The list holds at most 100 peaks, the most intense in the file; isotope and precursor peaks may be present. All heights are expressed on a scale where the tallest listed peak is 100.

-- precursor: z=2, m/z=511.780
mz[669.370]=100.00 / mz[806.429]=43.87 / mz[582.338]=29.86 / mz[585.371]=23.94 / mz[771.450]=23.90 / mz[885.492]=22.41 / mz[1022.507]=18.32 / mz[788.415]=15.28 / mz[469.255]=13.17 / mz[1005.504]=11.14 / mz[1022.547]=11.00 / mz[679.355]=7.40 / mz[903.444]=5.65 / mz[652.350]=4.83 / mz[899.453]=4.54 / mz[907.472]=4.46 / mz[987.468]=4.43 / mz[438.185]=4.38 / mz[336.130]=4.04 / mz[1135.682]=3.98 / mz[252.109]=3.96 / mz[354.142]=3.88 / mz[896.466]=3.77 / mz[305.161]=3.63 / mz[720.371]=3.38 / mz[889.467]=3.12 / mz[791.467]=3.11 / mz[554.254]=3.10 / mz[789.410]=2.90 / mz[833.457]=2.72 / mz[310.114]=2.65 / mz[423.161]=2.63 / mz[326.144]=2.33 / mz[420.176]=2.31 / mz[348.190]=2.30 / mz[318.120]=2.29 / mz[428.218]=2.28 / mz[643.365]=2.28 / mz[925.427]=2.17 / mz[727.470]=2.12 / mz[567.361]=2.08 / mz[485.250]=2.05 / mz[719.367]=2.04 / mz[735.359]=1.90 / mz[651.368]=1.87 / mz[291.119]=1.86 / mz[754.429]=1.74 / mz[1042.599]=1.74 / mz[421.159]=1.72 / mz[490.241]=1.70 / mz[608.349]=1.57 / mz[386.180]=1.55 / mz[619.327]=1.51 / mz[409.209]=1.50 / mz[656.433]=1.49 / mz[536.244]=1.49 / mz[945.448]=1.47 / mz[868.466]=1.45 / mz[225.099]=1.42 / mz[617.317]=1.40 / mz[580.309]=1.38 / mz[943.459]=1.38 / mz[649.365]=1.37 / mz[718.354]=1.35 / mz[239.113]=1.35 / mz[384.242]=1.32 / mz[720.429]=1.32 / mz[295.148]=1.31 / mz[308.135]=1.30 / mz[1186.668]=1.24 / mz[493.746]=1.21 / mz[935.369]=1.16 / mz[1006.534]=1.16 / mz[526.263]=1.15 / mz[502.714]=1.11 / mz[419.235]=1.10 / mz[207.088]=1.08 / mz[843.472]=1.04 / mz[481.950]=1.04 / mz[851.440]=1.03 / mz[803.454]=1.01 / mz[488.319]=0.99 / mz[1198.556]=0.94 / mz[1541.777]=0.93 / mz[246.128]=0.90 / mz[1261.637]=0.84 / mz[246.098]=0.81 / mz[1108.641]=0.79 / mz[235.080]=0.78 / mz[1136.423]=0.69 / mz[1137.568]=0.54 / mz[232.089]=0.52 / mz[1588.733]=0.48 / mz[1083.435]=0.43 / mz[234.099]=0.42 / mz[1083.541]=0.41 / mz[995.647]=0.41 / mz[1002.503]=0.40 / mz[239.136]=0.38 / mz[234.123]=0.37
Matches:
1. HNWPSLLR (prob. 0.95)
PTMs: none
Intensity explained: 21%
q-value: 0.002
Organism: Mus musculus
Specificity: one end was not made by the enzyme
Order not fixed by the main ion series: S5-L6, L7-R8
Ion assignments: 488.319 y4; 585.371 y5; 771.450 y6; 885.492 y7; 252.109 b2; 438.185 b3; 735.359 b6; 567.361 y5-H2O; 754.429 y6-NH3; 868.466 y7-NH3; 234.099 b2-H2O; 235.080 b2-NH3; 420.176 b3-H2O; 421.159 b3-NH3; 1022.547 p

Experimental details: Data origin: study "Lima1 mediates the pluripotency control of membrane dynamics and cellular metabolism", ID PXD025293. The sample was taken from Mus musculus. Sample details: treatment: proximity-dependent biotinylation of Lima1 interactors; extract: anti-biotin antibody enrichment of biotinylated peptides. For digestion, trypsin was used. Measurements were performed with timsTOF Pro as the instrument. These are deconvoluted peaks, so an ion of higher charge, the precursor included, can appear at its 1+ m/z.